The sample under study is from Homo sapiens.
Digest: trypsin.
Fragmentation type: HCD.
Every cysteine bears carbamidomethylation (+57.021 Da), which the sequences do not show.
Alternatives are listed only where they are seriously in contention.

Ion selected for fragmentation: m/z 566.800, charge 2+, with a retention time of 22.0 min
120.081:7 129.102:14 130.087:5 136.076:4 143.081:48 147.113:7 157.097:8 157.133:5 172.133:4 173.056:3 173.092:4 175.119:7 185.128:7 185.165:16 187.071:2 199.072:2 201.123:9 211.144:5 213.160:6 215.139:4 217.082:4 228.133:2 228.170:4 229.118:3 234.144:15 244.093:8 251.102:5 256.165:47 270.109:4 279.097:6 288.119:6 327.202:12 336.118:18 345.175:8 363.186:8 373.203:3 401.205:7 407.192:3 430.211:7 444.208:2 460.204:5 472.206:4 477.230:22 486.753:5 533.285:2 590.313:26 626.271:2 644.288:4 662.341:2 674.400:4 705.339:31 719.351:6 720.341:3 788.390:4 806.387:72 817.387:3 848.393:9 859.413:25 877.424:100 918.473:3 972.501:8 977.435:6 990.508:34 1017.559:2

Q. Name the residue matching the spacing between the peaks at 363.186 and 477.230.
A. A residue mass of 114.043, that of asparagine (N), matches the observed gap of 114.044.

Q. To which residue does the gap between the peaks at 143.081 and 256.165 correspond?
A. The spacing comes out at 113.084. That corresponds to leucine or isoleucine (L/I), residue mass 113.084.

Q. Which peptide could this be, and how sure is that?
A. (carb)-VIATDINESK
ID confidence: high, 90%

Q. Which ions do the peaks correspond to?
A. y(8) at 877.42, y(7) at 806.39, b(1) at 143.08, b(2) at 256.17, y(9) at 990.51, y(6) at 705.34, y(5) at 590.31, y(8)-H2O at 859.41, y(4) at 477.23, y(2) at 234.14, y(1)-H2O at 129.10, b(3) at 327.20, internal-DI-CO at 201.12, internal-NE at 244.09, y(3) at 363.19, y(9)-H2O at 972.50, y(3)-H2O at 345.18, y(1) at 147.11, internal-IATD at 401.21, y(8)-H2O++ at 430.21, internal-IA at 185.13, internal-ATD at 288.12, internal-IA-CO at 157.13, y(4)-NH3 at 460.20, y(9)-H2O++ at 486.75, y(1)-NH3 at 130.09, internal-ATD-H2O at 270.11, a(2) at 228.17, internal-DINE at 472.21, internal-TD at 217.08, internal-AT at 173.09, internal-DI at 229.12, internal-TDIN at 444.21, internal-IN at 228.13, internal-TD-H2O at 199.07